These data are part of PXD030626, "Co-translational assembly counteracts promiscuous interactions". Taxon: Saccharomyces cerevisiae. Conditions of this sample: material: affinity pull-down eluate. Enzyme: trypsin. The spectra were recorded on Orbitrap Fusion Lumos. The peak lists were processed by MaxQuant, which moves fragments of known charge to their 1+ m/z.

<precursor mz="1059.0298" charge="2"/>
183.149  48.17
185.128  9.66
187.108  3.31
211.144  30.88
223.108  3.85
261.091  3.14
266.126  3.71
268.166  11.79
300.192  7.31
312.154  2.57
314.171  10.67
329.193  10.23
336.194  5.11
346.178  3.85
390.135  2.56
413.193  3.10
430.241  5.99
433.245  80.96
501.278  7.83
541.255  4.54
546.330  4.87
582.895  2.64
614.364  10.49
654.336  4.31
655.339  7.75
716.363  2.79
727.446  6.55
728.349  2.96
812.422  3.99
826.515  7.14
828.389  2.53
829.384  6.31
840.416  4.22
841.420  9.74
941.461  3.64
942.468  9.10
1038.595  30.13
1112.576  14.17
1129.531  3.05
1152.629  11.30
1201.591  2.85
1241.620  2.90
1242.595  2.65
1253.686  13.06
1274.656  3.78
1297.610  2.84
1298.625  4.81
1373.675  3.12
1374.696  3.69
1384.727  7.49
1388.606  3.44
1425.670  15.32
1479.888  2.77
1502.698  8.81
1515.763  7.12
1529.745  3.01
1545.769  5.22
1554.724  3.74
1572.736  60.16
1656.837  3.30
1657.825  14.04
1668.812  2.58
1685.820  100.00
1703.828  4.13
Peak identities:
ion	m/z
y4+	433.245
b3+	314.171
b2+	185.128
y3+	336.194
y5+	546.330
y2+	223.108
b14-NH3+	1554.724
Peptide call: AIEMEGLTWGAHQFIPIGF
ID confidence: 60%